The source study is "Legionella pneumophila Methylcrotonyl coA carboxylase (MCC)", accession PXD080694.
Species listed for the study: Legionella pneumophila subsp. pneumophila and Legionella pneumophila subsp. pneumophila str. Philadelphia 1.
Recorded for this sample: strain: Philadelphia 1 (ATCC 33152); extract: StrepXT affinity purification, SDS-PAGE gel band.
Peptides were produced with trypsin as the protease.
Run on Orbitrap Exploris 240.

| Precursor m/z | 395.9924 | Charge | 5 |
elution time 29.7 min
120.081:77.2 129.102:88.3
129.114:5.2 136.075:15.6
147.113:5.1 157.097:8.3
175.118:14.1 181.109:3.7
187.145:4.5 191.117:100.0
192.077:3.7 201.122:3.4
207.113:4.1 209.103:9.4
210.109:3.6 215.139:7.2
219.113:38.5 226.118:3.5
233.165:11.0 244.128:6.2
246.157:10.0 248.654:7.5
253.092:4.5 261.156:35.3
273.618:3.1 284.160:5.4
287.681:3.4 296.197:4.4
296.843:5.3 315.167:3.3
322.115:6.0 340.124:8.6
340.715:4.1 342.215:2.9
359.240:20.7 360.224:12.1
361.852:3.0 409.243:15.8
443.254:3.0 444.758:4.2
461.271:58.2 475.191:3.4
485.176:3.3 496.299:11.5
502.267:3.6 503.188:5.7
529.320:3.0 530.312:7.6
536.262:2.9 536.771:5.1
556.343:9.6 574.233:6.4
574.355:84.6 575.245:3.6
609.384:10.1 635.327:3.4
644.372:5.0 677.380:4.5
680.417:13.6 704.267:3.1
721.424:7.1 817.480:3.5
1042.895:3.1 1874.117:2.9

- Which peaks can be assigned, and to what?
  * 175.12 = y(1)
* 246.16 = y(2)
* 359.24 = y(3)
* 496.30 = y(4)
* 248.65 = y(4)^2+
* 609.38 = y(5)
* 680.42 = y(6)
* 340.72 = y(6)^2+
* 817.48 = y(7)
* 409.24 = y(7)^2+
* 444.76 = y(8)^2+
* 296.84 = y(8)^3+
* 502.27 = y(9)^2+
* 157.10 = b(2)
* 244.13 = b(3)
* 342.22 = y(3)-17
* 226.12 = b(3)-18
* 129.10 = a(2)
* 322.12 = SDH-18 internal
* 340.12 = SDH internal
* 503.19 = SDHY internal
* 129.11 = imm(R)
* 136.08 = imm(Y)

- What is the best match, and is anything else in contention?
    GVSDHYAENDAHALHLAR, probability 0.99